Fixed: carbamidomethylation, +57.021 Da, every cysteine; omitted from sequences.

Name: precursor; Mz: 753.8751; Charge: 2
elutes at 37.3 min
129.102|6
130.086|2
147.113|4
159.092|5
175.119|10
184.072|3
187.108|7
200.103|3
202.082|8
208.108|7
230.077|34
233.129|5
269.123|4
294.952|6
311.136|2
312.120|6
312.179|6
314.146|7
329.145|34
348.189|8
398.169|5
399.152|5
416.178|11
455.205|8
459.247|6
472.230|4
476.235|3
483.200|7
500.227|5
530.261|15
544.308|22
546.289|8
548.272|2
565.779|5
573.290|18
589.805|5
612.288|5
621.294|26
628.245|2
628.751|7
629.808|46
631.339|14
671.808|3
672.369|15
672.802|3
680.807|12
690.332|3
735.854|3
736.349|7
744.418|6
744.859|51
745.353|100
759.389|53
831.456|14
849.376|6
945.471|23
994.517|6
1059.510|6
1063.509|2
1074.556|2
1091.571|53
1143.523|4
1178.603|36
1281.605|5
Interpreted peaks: 147.113 y1 +K, 348.189 y3 +SN, 544.308 y5 +PV, 631.339 y6 +S, 744.418 y7 +L, 831.456 y8 +S, 994.517 y9 +Y, 1091.571 y10 +P, 546.289 y10²⁺, 1178.603 y11 +S, 589.805 y11²⁺, 230.077 b2 +ND, 329.145 b3 +V, 416.178 b4 +S, 129.102 y1-H2O, 130.086 y1-NH3, 311.136 b3-H2O, 312.120 b3-NH3, 398.169 b4-H2O, 399.152 b4-NH3, 202.082 a2, 187.108 internal VS, 548.272 internal PYSLS
Call: NDVSPYSLSPVSNK
Confidence in the match: 99%
Modifications: none; Formula: C65H103N17O24; Share of listed intensity explained: 37%; Protein's organism: Homo sapiens; Order taken from the database: N1-D2, P10-V11, S12-N13

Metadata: Species sampled: Homo sapiens. Ions fragmented via HCD.